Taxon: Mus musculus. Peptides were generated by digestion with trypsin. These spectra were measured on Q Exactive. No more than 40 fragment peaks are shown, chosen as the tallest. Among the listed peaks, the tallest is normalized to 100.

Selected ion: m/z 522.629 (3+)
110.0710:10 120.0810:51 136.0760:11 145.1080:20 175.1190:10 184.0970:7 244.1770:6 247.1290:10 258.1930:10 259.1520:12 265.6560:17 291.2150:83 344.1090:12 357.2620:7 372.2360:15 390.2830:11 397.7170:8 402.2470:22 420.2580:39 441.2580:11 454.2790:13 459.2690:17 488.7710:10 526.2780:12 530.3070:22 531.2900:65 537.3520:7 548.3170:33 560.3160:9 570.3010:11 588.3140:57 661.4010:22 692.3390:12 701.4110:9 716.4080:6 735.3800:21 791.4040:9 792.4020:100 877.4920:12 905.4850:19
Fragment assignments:
  120.0810 imm F
  145.1080 intact tag
  259.1520 b1
  265.6560 y3-H2O(2+)
  291.2150 y1
  372.2360 b2
  402.2470 y2-H2O
  420.2580 y2
  441.2580 b3-H2O
  459.2690 b3
  530.3070 y3-H2O
  531.2900 y3-NH3
  548.3170 y3
  560.3160 a4
  570.3010 b4-H2O
  588.3140 b4
  661.4010 y4
  735.3800 b5
  792.4020 b6
  877.4920 a7
  905.4850 b7
Sequence: [iTRAQ4plex]-NLSEFGLIQEK[iTRAQ4plex]
Est. probability: 99%
Not ruled out: none
Mods: an iTRAQ 4-plex tag on the N-terminus and an iTRAQ 4-plex tag on K11; Matched intensity: 79%; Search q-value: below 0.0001; From protein: Complex I assembly factor ACAD9, mitochondrial (Acad9, Q8JZN5); Position in protein: 339-349; Taxon: Mus musculus